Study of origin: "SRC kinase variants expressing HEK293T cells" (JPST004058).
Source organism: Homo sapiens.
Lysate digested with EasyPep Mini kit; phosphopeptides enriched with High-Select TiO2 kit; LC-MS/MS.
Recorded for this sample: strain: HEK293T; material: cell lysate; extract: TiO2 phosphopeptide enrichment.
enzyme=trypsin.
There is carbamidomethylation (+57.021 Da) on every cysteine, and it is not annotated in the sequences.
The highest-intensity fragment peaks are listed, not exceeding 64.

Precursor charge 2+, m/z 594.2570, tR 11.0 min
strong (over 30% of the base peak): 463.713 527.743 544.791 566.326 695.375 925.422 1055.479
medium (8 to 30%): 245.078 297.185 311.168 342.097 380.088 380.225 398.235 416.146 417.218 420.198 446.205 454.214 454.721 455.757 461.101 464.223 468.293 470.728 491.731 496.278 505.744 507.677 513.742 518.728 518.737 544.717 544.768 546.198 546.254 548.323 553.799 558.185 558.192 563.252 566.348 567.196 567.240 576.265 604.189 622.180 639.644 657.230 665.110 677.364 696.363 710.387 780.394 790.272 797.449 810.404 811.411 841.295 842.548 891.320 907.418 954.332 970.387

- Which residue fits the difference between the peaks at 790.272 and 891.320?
  Gap 101.048: threonine (T), residue mass 101.048.

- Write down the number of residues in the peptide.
  The peptide has 11 residues.

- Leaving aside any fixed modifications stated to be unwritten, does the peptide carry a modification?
  Negative.

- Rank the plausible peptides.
  KPATPAEDDED (0.99)

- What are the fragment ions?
  925.422: b9+
566.326: b6+
695.375: b7+
527.743: b10++
245.078: y2-H2O+
790.272: y7+
380.225: b4-H2O+
907.418: b9-H2O+
398.235: b4+
677.364: b7-H2O+
454.214: b9-H2O++
810.404: b8+
548.323: b6-H2O+
518.728: b10-H2O++
891.320: y8+
622.180: y5+

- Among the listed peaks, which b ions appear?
  b4, b6, b7, b8, b9 and b10.

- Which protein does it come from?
  Elongation factor 1-delta (EEF1D, P29692), residues 144 to 154.

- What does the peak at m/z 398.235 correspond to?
  The identity of the m/z 398.235 peak is b4+: the first 4 residues (KPAT), charge 1+.